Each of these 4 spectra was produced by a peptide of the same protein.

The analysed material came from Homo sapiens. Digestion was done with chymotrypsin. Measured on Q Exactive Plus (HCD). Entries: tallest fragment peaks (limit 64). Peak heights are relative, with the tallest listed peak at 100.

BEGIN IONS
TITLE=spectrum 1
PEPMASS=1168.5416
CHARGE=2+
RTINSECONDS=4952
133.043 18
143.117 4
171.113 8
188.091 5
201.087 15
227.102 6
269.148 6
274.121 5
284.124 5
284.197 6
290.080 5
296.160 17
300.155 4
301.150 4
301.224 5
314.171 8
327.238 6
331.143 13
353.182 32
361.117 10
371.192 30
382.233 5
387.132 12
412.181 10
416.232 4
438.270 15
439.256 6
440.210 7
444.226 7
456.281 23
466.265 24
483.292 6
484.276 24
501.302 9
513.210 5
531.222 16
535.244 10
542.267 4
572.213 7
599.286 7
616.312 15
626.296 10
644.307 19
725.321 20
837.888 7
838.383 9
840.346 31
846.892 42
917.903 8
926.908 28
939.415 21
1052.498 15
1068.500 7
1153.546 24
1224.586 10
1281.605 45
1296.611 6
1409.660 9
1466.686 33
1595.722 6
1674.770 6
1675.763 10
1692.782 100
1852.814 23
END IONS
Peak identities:
133.043: imm. C(cam)
143.117: int(LG-CO)
171.113: int(LG)
201.087: b2+
227.102: int(PE)
274.121: int(LC[Carbamidomethyl])
284.124: int(PEG)
284.197: int(LGL)
296.160: b3-H2O+
314.171: b3+
331.143: int(GLC[Carbamidomethyl])
353.182: b4-H2O+
371.192: b4+
387.132: int(C[Carbamidomethyl]PE)
412.181: int(PEGQ)
444.226: int(LGLC[Carbamidomethyl])
456.281: a5+
466.265: b5-H2O+
484.276: b5+
616.312: a6+
626.296: b6-H2O+
644.307: b6+
725.321: y6+
837.888: y16-H2O++
838.383: y16-NH3++
840.346: y7+
846.892: y16++
917.903: y17-H2O++
926.908: y17++
939.415: y8+
1052.498: y9+
1068.500: y20++
1153.546: y10+
1224.586: y11+
1281.605: y12+
1409.660: y13+
1466.686: y14+
1595.722: y15+
1674.770: y16-H2O+
1675.763: y16-NH3+
1692.782: y16+
1852.814: y17+
Best candidate: EALGLC[Carbamidomethyl]PEGQGATLVDRGDNTY
Est. probability: 99%

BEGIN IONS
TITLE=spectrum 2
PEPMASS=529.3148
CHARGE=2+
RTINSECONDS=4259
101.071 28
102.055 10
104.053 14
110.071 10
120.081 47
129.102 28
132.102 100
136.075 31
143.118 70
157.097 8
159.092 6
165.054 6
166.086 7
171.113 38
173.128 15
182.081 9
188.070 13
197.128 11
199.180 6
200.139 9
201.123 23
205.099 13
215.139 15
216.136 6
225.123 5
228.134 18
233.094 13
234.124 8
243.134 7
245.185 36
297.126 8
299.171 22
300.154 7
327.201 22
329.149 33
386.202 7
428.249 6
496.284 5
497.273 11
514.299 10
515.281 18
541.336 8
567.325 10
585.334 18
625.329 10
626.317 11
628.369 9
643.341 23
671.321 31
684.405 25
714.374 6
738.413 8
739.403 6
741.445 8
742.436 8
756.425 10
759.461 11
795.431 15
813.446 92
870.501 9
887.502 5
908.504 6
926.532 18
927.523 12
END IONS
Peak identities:
101.071: imm. Q
102.055: imm. E
132.102: y1+
143.118: a2+
171.113: b2+
200.139: int(KA)
215.139: int(EI-CO)
216.136: int(SK)
225.123: int(EI-H2O)
243.134: int(EI)
245.185: y2+
299.171: b3+
300.154: int(AVE)
386.202: b4+
428.249: int(KAVE)
496.284: b5-H2O+
497.273: b5-NH3+
514.299: b5+
567.325: b6-H2O+
585.334: b6+
684.405: b7+
741.445: y7-H2O+
742.436: y7-NH3+
759.461: y7+
795.431: b8-H2O+
813.446: b8+
926.532: b9+
Best candidate: GLQSKAVEIL
Est. probability: 99%

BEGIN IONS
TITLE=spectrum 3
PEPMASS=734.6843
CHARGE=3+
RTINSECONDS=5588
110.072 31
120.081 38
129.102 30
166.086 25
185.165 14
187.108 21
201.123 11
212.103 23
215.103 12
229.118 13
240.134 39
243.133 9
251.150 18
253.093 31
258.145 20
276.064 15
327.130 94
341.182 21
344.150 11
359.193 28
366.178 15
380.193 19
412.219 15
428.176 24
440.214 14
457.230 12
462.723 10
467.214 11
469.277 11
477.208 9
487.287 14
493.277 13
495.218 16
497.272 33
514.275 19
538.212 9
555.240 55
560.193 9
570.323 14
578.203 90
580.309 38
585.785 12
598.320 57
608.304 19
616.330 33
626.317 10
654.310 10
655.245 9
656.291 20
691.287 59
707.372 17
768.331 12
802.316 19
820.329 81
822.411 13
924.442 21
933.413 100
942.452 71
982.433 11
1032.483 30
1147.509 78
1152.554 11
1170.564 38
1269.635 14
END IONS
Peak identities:
110.072: imm. H
120.081: imm. F
166.086: y1+
187.108: int(DV-CO)
201.123: int(DI-CO)
212.103: int(PN)
215.103: int(DV)
229.118: int(DI)
240.134: b2-H2O+
243.133: int(IE)
251.150: int(LH)
253.093: int(HD)
258.145: b2+
276.064: int(DC[Carbamidomethyl])
327.130: int(PND)
359.193: int(SGLT)
366.178: int(LHD)
380.193: int(ELH)
428.176: int(TPND)
440.214: int(PNDI)
457.230: int(DVIE)
462.723: b9-H2O++
467.214: y7++
493.277: int(IELH)
495.218: int(ELHD)
497.272: b5-H2O+
555.240: int(PNDID)
560.193: y4-H2O+
578.203: y4+
585.785: b11++
598.320: b6-H2O+
616.330: b6+
626.317: b12-H2O++
654.310: int(PNDIDV)
691.287: y5+
802.316: y6-H2O+
820.329: y6+
924.442: b9-H2O+
933.413: y7+
942.452: b9+
1032.483: y8+
1147.509: y9+
1152.554: b11-H2O+
1170.564: b11+
1269.635: b12+
Best candidate: EKSGLTPNDIDVIELHDC[Carbamidomethyl]F
Est. probability: 99%

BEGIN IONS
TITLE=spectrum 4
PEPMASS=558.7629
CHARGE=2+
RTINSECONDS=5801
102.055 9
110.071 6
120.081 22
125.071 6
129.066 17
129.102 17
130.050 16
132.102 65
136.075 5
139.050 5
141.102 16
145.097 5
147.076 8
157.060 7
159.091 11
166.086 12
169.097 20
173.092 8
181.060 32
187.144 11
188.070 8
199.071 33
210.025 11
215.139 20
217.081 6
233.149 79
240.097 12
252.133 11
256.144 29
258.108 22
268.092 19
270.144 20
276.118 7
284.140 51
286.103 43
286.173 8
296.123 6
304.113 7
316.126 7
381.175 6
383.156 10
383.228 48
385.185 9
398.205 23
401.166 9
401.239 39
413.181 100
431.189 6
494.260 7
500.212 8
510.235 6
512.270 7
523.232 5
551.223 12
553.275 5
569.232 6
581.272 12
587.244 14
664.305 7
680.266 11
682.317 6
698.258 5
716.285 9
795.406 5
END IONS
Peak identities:
102.055: a1+
130.050: b1+
132.102: y1+
141.102: int(PA-CO)
145.097: int(AT-CO)
159.091: imm. W
169.097: int(PA)
173.092: int(AT)
199.071: b2-H2O+
215.139: y2-H2O+
217.081: b2+
233.149: y2+
252.133: int(PAT-H2O)
256.144: int(PW-CO)
270.144: int(PAT)
276.118: a3+
284.140: int(PW)
286.103: b3-H2O+
286.173: y3-H2O+
304.113: b3+
316.126: int(WE)
383.156: b4-H2O+
383.228: y4-H2O+
401.166: b4+
401.239: y4+
413.181: int(PWE)
500.212: int(SPWE)
510.235: int(PWEP)
512.270: y5-H2O+
569.232: b5-H2O+
581.272: int(PWEPA)
587.244: b5+
682.317: int(PWEPAT)
716.285: b6+
795.406: y7-H2O+
Best candidate: [Acetyl]-SSSPWEPATL
Est. probability: 99%

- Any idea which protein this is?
  Sterol carrier protein 2 (SCP2, P22307).

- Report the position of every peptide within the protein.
  SSSPWEPATL (2-11), GLQSKAVEIL (246-255), EKSGLTPNDIDVIELHDCF (290-308), EALGLCPEGQGATLVDRGDNTY (317-338).

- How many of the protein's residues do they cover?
  Of the 547 residues in the protein, the peptides cover 61, or 11%.